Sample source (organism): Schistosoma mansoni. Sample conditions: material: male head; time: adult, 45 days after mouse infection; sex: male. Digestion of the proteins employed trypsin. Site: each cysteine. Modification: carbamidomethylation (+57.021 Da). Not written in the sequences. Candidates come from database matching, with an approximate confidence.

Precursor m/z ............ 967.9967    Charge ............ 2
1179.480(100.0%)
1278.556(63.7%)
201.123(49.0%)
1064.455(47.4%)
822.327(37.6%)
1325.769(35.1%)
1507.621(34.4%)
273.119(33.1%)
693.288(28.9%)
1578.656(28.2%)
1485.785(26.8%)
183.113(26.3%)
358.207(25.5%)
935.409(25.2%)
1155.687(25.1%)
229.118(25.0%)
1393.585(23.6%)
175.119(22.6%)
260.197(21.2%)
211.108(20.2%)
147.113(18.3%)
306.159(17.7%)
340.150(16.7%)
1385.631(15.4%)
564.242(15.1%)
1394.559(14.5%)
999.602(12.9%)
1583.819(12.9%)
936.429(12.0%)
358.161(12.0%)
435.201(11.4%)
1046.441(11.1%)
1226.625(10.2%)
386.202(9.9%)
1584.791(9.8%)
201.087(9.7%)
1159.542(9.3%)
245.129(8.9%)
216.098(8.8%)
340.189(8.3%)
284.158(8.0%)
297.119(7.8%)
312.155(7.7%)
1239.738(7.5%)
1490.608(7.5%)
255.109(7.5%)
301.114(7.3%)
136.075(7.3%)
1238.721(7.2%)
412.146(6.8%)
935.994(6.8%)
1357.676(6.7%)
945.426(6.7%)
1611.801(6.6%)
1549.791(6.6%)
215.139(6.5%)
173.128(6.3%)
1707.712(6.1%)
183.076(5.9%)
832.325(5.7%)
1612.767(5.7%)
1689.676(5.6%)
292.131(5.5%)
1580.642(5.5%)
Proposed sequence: SGAGICSM[Oxidation]GVMRPELIIK
Estimated probability: 90%
Not ruled out: none
Mods: oxidation on M8 | Intensity explained: 21% | Backbone bonds with an ion: 7 of 17 | Species: Schistosoma mansoni | Neutral mass: 1933.979 Da | Residues whose order the peaks leave open: S1-A3, C6-M8, G9-V10, M11-I16
Fragment assignments: y1 147.113; b3 216.098; b4-H2O 255.109; y2 260.197; b4 273.119; a5 358.207; b5 386.202; prec-CH4SO^2 935.994; y8 999.602; y10 1155.687; y11-CH4SO 1238.721; b14-CH4SO 1385.631; y13-CH4SO 1485.785; y13 1549.791; b16-CH4SO 1611.801
Probable co-eluting peptide: EVEANDVDEIEEEEMR/2 at m/z 968.41, with y1 175.119; b2 229.118; y2 306.159; b3 358.161; y3 435.201; y4 564.242; y5 693.288; y6 822.327; y7 935.409; y8 1064.455; y9 1179.480; y10 1278.556; y11 1393.585; y12 1507.621; y13 1578.656